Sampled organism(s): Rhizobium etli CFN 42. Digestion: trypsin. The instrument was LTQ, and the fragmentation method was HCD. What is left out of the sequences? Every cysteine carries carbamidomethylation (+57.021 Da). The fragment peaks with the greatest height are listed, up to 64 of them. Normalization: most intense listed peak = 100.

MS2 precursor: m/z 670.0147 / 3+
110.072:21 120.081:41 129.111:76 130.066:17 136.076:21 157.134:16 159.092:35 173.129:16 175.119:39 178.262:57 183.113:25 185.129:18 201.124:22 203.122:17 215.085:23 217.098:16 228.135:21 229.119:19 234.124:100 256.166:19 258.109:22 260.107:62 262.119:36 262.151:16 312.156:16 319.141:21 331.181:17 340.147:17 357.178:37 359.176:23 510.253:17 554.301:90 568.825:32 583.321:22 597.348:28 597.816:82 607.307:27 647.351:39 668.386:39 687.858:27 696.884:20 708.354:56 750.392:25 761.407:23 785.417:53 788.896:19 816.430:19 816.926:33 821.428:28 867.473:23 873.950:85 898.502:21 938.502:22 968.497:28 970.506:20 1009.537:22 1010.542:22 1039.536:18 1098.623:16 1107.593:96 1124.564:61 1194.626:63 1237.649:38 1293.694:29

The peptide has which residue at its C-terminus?
Arginine, i.e. R.

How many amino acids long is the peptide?
Length: 19 residues.

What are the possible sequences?
* GAMVQEVVSPDNIAHVVSR (confidence 99%)

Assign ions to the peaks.
110.07  imm(H)
175.12  y1
260.11  b3
262.15  y2
331.18  a4
357.18  internal-VQE
359.18  b4
554.30  y10^2
597.35  y5
597.82  y11^2
647.35  y12^2
668.39  y6
696.88  y13^2
761.41  y14^2
816.43  y15-H2O^2
816.93  y15-NH3^2
873.95  b17^2
1010.54  y9
1107.59  y10
1194.63  y11
1293.69  y12

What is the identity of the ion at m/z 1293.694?
The m/z 1293.694 peak is y12, meaning the last 12 residues (VSPDNIAHVVSR), charge 1+.

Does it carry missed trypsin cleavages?
None were missed.

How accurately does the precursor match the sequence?
The error is +0.8 ppm relative to the theoretical m/z of 670.0142.

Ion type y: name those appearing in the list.
y1, y2, y5, y6, y9, y10, y11, y12, y13 and y14.